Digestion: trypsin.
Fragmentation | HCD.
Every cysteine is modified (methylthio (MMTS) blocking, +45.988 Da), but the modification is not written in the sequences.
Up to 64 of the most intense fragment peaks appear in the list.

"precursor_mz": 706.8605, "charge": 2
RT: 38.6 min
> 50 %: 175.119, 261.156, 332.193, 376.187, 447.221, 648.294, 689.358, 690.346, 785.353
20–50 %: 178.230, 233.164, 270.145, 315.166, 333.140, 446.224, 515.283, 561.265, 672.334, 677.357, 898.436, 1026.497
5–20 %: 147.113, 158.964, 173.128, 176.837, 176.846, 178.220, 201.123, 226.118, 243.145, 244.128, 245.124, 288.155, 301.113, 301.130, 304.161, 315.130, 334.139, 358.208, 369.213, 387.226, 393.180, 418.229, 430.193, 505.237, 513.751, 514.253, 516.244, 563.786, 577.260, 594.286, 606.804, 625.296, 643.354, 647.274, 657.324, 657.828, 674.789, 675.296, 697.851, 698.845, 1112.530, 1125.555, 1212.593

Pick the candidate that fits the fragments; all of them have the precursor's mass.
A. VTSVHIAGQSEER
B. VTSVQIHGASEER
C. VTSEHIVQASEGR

VTSVQIHGASEER, listed as B. b and y ions with a match: 12 for A, 16 for B and 7 for C.

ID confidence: almost certain
Fragment ions:
ion	m/z
a2	173.13
y1	175.12
b2	201.12
b3-H2O	270.15
b3	288.16
y2	304.16
internal SVQ	315.17
b4-H2O	369.21
b4	387.23
y7++	393.18
y9-NH3++	505.24
y9++	513.75
y9++ isotope	514.25
b5	515.28
y11++	606.80
y6	648.29
y12++	657.32
y12++ isotope	657.83
parent-H2O++	697.85
y7	785.35
y8	898.44
y9	1026.50
y10	1125.56
y11	1212.59